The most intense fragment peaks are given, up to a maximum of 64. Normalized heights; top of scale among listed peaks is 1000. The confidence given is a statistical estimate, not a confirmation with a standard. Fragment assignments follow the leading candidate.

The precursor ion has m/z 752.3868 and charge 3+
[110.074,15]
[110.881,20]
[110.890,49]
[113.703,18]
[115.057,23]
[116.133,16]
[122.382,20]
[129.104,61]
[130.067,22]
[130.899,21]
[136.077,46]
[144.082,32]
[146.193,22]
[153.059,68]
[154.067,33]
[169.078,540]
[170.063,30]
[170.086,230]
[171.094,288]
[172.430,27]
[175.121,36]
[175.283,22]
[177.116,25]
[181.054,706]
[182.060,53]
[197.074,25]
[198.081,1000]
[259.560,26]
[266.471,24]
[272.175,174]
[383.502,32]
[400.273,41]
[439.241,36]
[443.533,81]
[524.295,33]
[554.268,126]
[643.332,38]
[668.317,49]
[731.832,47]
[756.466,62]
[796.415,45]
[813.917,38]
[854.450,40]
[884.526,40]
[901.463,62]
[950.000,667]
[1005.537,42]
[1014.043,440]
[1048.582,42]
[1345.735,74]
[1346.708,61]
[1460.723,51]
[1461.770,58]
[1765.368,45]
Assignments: 175.121 = y1 +R, 272.175 = y2 +P, 400.273 = y3 +K, 756.466 = y6 +GIW, 884.526 = y7 +Q, 524.295 = y8(2+) +Y, 1345.735 = y11 +NPS, 1460.723 = y12 +D, 901.463 = y15(2+) +PMI, 950.000 = y16(2+) +P, 1014.043 = y17(2+) +K, 1005.537 = y17-17(2+), 439.241 = internal-PPMI, 554.268 = internal-PPMID, 668.317 = internal-PPMIDN, 136.077 = Imm-Y
Putative peptide: (ac)-WKPPMIDNPSYQGIWKPR
Probability correct: 0.99
Monoisotopic mass: 2254.1357 Da
Precursor error: +1.3 ppm
Neutral mass: 2254.139 Da
Order not fixed by the main ion series: P4-I6, N8-S10, G13-W15

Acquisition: Sample source (organism): Homo sapiens. Digestion: trypsin. Peptide fragmentation: HCD.